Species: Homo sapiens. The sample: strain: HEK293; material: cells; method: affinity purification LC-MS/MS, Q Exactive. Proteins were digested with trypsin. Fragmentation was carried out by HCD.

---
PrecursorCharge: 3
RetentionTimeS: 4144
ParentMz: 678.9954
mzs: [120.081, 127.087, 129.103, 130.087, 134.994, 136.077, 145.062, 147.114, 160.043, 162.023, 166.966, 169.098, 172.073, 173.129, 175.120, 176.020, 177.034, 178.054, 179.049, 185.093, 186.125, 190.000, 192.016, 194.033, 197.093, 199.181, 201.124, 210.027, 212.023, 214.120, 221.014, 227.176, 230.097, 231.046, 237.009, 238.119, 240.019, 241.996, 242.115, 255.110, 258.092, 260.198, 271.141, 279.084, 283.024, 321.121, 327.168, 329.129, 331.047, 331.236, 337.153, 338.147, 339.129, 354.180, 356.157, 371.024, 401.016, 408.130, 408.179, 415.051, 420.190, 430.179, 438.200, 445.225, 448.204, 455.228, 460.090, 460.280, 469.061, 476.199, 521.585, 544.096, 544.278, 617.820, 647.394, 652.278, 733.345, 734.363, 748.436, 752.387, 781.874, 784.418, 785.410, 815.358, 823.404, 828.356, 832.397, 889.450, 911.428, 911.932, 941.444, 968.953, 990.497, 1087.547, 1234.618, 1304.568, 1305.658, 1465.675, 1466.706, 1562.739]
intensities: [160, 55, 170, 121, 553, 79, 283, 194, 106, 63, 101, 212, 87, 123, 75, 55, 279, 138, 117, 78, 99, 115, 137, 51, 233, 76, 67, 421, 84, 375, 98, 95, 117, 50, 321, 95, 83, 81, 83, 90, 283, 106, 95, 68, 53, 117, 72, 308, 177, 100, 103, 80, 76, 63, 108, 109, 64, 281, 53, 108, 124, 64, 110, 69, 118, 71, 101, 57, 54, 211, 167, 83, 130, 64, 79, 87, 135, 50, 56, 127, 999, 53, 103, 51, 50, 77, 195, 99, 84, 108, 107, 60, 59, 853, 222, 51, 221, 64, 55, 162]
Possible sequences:
* VNGTTPC(+57.02)AFPTHYEEALK (very strong, 99%)
PTMs: carbamidomethylation on C7
Precursor mass error: +6.2 ppm
Matched intensity: 43%
Cleavages seen: 15 of 17
Taxon: Homo sapiens
Precursor neutral mass: 2033.964 Da
Residues the ladder does not order: V1-N2, Y13-E14
Peak annotations:
m/z 781.874: y13++
m/z 1087.547: y9+
m/z 214.120: b2+
m/z 329.129: int. PC(+57.02)A
m/z 197.093: b2-NH3+
m/z 1234.618: y10+
m/z 1305.658: y11+
m/z 476.199: int. PC(+57.02)AF
m/z 832.397: y14++
m/z 147.114: y1+
m/z 129.103: y1-H2O+
m/z 1562.739: y13+
m/z 120.081: Imm-F
m/z 733.345: y12++
m/z 544.278: y9++
m/z 752.387: y6+
m/z 130.087: y1-NH3+
m/z 911.932: y16++ 13C
m/z 260.198: y2+
m/z 331.236: y3+
m/z 186.125: a2+
m/z 889.450: y7+
m/z 271.141: b3+
m/z 911.428: y16++
m/z 136.077: Imm-Y
m/z 455.228: b5-H2O+
m/z 445.225: y7++
m/z 1465.675: y12+
m/z 430.179: int. TPC(+57.02)A
m/z 354.180: b4-H2O+
m/z 990.497: y8+
m/z 460.280: y4+